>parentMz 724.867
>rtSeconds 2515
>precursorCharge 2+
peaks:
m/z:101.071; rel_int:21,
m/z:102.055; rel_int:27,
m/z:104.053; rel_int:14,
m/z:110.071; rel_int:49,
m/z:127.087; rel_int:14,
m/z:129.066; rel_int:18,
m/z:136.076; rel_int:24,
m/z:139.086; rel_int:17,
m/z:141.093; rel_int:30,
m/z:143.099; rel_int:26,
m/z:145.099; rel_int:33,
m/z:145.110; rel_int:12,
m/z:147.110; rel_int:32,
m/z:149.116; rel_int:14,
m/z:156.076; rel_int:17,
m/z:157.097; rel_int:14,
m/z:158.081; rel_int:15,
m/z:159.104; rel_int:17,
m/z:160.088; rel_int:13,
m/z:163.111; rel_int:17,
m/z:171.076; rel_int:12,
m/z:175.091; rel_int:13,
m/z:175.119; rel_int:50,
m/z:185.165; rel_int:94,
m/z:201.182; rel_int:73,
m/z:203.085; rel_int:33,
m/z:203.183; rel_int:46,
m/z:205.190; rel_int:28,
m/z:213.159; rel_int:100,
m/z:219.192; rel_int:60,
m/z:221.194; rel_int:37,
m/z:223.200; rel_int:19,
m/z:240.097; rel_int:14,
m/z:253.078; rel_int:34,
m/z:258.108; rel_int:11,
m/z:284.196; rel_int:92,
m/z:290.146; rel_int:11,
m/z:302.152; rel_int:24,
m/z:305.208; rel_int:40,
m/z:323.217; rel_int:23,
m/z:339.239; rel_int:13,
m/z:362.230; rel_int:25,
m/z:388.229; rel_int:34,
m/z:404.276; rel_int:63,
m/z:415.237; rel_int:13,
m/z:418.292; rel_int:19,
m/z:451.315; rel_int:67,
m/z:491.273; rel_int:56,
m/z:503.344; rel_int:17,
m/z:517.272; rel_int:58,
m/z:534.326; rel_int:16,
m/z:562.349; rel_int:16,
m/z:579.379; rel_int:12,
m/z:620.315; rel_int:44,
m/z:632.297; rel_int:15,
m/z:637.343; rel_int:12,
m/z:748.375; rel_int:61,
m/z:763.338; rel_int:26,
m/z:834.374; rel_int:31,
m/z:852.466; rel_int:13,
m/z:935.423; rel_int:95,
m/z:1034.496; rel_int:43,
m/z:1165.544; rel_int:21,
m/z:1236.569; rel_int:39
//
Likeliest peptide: LVAMVTAMDEGVGR
Estimated confidence: 99%
PTMs: none
Formula: C60H105N17O20S2
Theoretical neutral mass: 1447.7163 Da
Explained intensity: 37%
Cleavages seen: 10 of 13
Neutral mass: 1447.719 Da
Order not shown by the fragments: L1-V2, G11-G13
Ions assigned: {"y1+": 175.12, "y4+": 388.23, "y5+": 517.27, "y6+": 632.30, "y7+": 763.34, "y8+": 834.37, "y9+": 935.42, "y10+": 1034.50, "y12+": 1236.57, "b2+": 213.16, "b3+": 284.20, "b4+": 415.24, "a2+": 185.17, "internal-VAM": 302.15, "E immonium": 102.06, "M immonium": 104.05}

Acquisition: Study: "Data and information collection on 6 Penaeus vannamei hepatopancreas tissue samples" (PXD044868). The origin of the sample is Penaeus vannamei. Recorded for this sample: material: hepatopancreas; treatment: white spot syndrome virus infection; time: 12 h post infection. Peptides were generated by digestion with trypsin. The mass spectrometer was Q Exactive HF.